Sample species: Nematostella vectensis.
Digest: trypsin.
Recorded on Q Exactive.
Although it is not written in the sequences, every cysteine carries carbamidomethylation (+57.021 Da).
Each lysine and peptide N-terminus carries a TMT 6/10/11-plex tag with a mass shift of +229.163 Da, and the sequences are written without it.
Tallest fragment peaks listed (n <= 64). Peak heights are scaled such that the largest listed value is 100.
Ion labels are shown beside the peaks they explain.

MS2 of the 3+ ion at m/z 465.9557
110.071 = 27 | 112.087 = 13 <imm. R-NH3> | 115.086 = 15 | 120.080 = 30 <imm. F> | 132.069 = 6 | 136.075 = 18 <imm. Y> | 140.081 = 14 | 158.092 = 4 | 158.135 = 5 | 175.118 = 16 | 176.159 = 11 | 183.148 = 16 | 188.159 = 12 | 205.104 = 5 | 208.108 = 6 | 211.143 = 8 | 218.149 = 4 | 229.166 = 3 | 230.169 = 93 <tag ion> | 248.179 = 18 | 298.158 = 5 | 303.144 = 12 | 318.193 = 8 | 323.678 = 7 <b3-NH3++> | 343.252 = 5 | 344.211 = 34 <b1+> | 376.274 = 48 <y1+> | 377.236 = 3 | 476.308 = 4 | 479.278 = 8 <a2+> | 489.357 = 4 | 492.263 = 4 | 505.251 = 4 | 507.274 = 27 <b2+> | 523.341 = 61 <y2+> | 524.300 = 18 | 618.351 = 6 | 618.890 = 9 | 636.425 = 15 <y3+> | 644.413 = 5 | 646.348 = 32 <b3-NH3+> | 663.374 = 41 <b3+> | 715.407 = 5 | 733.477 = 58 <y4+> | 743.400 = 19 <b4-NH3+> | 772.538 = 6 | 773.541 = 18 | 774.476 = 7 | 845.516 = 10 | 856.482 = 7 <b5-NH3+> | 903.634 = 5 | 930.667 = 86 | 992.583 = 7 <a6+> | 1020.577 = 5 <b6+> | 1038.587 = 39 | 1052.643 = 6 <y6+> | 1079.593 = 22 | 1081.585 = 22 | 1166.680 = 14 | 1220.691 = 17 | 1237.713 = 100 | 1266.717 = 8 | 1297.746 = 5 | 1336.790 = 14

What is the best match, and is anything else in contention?
NYRPLFK
Certainty: confident
Alternatives: n/a

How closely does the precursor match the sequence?
m/z calculated: 465.9553. Resulting error: +0.9 ppm.